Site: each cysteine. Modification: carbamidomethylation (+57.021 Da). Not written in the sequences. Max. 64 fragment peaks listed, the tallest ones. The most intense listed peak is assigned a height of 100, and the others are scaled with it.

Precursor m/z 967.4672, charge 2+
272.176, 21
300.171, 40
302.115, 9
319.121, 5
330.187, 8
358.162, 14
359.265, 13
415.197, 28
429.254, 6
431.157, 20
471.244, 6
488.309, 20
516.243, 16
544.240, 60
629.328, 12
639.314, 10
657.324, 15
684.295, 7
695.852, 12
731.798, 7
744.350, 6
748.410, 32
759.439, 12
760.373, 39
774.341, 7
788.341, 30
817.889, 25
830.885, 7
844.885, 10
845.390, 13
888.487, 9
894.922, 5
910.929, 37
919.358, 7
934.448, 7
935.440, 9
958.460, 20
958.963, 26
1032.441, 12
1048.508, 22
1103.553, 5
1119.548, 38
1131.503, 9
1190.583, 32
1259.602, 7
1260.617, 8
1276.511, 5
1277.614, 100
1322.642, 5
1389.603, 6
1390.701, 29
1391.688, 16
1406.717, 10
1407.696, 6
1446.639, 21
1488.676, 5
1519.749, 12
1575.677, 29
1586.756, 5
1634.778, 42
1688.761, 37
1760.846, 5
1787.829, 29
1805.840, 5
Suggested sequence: IWDEISAACERDEIVK
Estimated confidence: high, 99%
Could also be: none close
Mods: only the fixed ones
Chemical formula: C83H132N22O29S
Monoisotopic mass: 1932.9251 Da
Matched intensity: 81%
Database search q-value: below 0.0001
From protein: Small ribosomal subunit protein bS1 (BHS09_18710, A0A4Y6CGN8)
Protein positions: 111-126
Taxon: Myxococcus xanthus
Measured neutral mass: 1932.920 Da
Order not shown by the fragments: R11-D12
Fragment annotation: 272.176 (a2) | 300.171 (b2) | 302.115 (WD internal) | 358.162 (DEI internal) | 359.265 (y3) | 415.197 (b3) | 431.157 (WDE internal) | 488.309 (y4) | 516.243 (y8-NH3²⁺) | 544.240 (b4) | 629.328 (a5) | 639.314 (y11²⁺) | 657.324 (b5) | 695.852 (y12²⁺) | 744.350 (b6) | 759.439 (y6) | 760.373 (y13²⁺) | 788.341 (b13²⁺) | 817.889 (y14²⁺) | 844.885 (b14²⁺) | 845.390 (b14²⁺+i) | 888.487 (y7) | 910.929 (y15²⁺) | 958.460 (precursor-H2O²⁺) | 958.963 (precursor-NH3²⁺) | 1048.508 (y8) | 1119.548 (y9) | 1190.583 (y10) | 1259.602 (y11-H2O) | 1277.614 (y11) | 1390.701 (y12) | 1446.639 (b12) | 1519.749 (y13) | 1575.677 (b13) | 1634.778 (y14) | 1688.761 (b14) | 1787.829 (b15)

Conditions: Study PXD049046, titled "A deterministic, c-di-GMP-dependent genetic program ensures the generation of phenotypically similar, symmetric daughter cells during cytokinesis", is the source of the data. Material from Myxococcus xanthus was analysed. Sample details: material: cells; treatment: biotin 100 µM and cephalexin 35 µg/ml; time: 4 h; medium: 1% CTT liquid medium; extract: streptavidin enrichment of biotinylated proteins, on-bead tryptic digest. The protease here was trypsin. Instrument = Orbitrap Exploris 480; fragmentation = HCD.